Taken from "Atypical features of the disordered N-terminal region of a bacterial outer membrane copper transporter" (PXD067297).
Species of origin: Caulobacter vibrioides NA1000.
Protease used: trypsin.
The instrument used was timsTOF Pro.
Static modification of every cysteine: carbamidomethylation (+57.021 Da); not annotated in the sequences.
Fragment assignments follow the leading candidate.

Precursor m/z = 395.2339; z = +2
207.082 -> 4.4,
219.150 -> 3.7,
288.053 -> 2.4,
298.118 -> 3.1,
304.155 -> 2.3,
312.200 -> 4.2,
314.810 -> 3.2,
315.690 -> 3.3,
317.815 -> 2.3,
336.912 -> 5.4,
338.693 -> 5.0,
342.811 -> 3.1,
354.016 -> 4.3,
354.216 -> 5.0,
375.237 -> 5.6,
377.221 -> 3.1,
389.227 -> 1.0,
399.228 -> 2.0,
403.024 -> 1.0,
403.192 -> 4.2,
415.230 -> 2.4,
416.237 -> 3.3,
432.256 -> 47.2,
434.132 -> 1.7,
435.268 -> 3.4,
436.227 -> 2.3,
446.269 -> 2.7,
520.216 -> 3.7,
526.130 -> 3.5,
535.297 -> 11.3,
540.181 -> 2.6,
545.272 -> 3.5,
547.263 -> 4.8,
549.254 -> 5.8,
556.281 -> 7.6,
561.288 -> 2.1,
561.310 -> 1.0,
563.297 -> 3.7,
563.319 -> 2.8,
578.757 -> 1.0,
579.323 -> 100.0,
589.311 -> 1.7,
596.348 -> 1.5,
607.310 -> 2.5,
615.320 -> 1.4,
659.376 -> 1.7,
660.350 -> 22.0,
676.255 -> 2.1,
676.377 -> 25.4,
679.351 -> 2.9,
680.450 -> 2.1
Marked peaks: 338.693 (y(6)^2) | 375.237 (y(3)) | 415.230 (b(4)) | 432.256 (y(4)) | 561.310 (y(5)-H2O) | 579.323 (y(5)) | 676.377 (y(6))
ID: LPFGTVR, confident, 98%
Modifications: none; Chemical formula: C37H60N10O9; Theoretical neutral mass: 788.4545 Da; Precursor mass error: -1.6 ppm; Intensity explained: 54%; Taxon: Caulobacter vibrioides; Neutral mass: 788.453 Da; Order not fixed by the main ion series: T5-R7